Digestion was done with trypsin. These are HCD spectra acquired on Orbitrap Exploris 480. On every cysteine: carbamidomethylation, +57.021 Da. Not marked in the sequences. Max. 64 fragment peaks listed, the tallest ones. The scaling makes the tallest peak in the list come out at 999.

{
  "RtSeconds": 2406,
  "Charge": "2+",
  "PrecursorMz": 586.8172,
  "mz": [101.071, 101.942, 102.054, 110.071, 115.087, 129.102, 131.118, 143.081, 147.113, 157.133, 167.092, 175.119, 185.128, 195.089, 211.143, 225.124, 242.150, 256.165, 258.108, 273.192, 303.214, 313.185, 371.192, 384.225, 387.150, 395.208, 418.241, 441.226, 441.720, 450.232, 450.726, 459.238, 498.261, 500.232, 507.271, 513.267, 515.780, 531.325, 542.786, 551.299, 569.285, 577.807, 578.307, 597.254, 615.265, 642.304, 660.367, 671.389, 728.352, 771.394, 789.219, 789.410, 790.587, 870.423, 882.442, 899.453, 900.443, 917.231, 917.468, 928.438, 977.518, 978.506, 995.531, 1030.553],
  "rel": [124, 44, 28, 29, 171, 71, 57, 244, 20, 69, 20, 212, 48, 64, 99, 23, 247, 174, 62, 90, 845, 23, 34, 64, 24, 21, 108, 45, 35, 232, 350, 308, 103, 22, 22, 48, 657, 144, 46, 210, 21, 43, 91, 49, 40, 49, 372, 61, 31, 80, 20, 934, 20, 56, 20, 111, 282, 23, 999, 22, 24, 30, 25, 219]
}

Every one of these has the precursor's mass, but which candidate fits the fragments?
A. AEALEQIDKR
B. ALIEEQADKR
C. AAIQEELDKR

C, peptide AAIQEELDKR.

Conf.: 99%
Identified fragments: y1 (175.119); y2 (303.214); y3 (418.241); y4 (531.325); y5 (660.367); y6 (789.410); y6^2 (395.208); y7 (917.468); y7^2 (459.238); y8 (1030.553); y8^2 (515.780); y9^2 (551.299); b2 (143.081); b3 (256.165); b4 (384.225); b5 (513.267); b6 (642.304); b8 (870.423); y6-18 (771.394); y7-18 (899.453); y7-17 (900.443); y7-18^2 (450.232); y7-17^2 (450.726); y8-17^2 (507.271); y9-17^2 (542.786); a2 (115.087); parent-18^2 (577.807); parent-17^2 (578.307); int AI-28 (157.133); int AI (185.128); int IQ (242.150); int QE (258.108); int AIQ (313.185); int IQE (371.192); int QEE (387.150); int IQEE (500.232); Imm-Q (101.071); Imm-E (102.054)